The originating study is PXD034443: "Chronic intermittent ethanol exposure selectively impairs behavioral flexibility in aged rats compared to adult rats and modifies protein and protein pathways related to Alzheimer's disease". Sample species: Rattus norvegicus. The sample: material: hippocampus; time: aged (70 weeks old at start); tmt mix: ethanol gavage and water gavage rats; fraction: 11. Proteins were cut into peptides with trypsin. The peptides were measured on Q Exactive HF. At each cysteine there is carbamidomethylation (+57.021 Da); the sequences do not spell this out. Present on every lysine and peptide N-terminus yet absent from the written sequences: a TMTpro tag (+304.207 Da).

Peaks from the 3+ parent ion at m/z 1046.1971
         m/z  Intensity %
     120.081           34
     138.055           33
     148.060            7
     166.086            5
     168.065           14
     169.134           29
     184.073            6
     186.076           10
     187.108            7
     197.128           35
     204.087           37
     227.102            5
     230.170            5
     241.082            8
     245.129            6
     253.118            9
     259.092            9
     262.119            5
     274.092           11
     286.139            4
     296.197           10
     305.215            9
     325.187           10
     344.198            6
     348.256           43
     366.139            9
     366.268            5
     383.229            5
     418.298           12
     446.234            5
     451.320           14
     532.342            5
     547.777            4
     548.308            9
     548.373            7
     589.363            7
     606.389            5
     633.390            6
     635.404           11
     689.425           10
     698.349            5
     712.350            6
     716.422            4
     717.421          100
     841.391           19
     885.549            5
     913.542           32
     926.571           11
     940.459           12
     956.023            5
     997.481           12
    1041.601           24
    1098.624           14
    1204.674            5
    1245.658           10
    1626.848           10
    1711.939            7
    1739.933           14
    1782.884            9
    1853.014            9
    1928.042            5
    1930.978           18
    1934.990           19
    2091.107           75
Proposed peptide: INGQPVQGM(+15.99)FENFNIDGLFFPVVSF (confidence 0.99)
Precursor mass error: -0.2 ppm
Protein match: Ryanodine receptor 2 (Ryr2, B0LPN4)
Location: 763-787
Specificity: one end was not made by the enzyme
Annotation:
Imm-F	120.081
y1	166.086
y2	253.118
IDG internal	286.139
PVV internal	296.197
intact tag	305.215
QPV internal	325.187
FPV internal	344.198
PVVS internal	383.229
b1	418.298
b2	532.342
y5	548.308
b3	589.363
a4	689.425
b4	717.421
a6	885.549
b6	913.542
b7	1041.601
b8	1098.624
b9	1245.658
b13	1782.884